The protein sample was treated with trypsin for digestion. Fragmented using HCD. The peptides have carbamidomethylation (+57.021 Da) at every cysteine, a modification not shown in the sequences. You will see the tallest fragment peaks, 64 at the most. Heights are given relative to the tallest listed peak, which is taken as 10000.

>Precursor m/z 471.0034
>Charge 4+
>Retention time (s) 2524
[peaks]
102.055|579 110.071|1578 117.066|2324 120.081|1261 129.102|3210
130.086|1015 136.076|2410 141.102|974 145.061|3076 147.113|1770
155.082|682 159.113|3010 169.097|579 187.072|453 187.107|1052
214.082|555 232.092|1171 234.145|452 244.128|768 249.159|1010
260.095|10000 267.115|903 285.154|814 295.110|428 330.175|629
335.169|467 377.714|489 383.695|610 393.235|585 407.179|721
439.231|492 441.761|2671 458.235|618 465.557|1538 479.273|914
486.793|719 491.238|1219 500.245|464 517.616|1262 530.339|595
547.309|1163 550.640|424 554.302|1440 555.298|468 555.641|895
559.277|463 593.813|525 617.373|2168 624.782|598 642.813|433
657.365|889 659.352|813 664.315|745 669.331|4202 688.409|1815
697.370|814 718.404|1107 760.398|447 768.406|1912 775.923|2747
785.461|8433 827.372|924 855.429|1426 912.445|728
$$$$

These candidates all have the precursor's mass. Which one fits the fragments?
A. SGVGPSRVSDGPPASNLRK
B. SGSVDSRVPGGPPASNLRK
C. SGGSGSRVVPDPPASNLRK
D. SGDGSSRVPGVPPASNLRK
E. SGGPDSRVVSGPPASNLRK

B, SGSVDSRVPGGPPASNLRK.

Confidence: 0.99
Assigned peaks:
a2	117.066
y1-H2O	129.102
y1-NH3	130.086
b2	145.061
y1	147.113
b3-H2O	214.082
b3	232.092
internal-GSV	244.128
y7^2	393.235
y8^2	441.761
internal-VDSR	458.235
y14^3	479.273
b11-H2O^2	491.238
b11^2	500.245
y15^3	517.616
y4	530.339
y11^2	547.309
y16^3	550.640
y5	617.373
y6	688.409
y14^2	718.404
y15^2	775.923
y7	785.461